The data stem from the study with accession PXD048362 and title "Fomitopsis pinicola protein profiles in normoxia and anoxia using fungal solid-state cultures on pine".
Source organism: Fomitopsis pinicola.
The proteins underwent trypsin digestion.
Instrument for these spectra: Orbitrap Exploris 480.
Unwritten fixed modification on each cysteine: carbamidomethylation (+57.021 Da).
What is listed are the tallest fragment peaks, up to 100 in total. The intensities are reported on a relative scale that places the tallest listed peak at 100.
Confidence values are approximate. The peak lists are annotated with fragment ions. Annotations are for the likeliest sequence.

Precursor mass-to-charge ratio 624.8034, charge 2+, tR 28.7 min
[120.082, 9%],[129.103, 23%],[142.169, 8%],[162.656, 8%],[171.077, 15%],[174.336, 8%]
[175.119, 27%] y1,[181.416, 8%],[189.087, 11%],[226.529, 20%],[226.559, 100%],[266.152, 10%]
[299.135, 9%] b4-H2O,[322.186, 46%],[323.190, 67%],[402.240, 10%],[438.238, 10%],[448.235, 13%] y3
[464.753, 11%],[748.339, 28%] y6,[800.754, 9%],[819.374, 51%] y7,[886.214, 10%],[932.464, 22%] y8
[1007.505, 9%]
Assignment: GASTLANADCIR
Match probability: 90%
Alternatives: none
Monoisotopic mass: 1247.5928 Da
Error: -0.5 ppm
Explained intensity: 28%
Cleavages seen: 5 of 11
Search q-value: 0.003
Neutral mass: 1247.592 Da
Order not fixed by the main ion series: G1-T4, N7-D9, C10-I11